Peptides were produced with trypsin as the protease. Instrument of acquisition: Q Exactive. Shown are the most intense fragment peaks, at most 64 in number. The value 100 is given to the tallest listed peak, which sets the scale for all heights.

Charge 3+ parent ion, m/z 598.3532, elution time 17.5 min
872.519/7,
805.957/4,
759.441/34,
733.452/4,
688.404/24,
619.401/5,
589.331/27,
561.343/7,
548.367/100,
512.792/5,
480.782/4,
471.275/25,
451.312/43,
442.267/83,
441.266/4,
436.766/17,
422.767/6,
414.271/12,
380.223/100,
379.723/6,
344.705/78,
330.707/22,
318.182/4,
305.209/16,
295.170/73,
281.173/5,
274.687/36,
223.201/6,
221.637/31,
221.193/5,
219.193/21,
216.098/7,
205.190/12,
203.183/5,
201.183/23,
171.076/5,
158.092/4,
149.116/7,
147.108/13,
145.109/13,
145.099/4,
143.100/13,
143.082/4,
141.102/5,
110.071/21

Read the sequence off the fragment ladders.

Given a precursor m/z of 598.3532 and a charge of 3+, the neutral mass equals 1792.038 Da.

y ions read from the C-terminal end; the starting point is water plus a proton (19.018):
y1 451.312: +432.294 = K(+304.21)
y2 548.367: +97.055 = P
y3 619.401: +71.034 = A
y4 733.452: +114.051 = N
Remainder from the last y ion to MH+: 1059.59 = a gap that this step does not resolve

The b series is read from the N-terminus and starts from a proton (1.007):
b1 442.267: +441.260 = H with the terminal +304.21
b2 589.331: +147.064 = F
b3 688.404: +99.073 = V
b4 759.441: +71.037 = A
b5 872.519: +113.078 = L/I

Between the cleavages of b 872.519 and y 733.452, by the precursor mass: 188.08 = a mass that would fit G + M, or S + T

The steps fix (itraq8)-HFVAL[gap 188.08]NAPK(itraq8), where a mass stands for residues that they leave open. I and L are not distinguished.

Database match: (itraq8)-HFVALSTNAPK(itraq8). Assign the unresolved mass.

- ST: calculated 188.080, observed 188.08
Total: 1792.046 Da calculated, 1792.038 Da from the precursor.

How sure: confident, 99%
Peak annotations: imm. H (110.07) | b1++ (221.64) | y2++ (274.69) | b2++ (295.17) | whole tag (305.21) | b3++ (344.71) | b4++ (380.22) | a1 (414.27) | b5++ (436.77) | b1 (442.27) | y1 (451.31) | b6-H2O++ (471.28) | y2 (548.37) | a2 (561.34) | b2 (589.33) | y3 (619.40) | b3 (688.40) | y4 (733.45) | b4 (759.44) | b5 (872.52)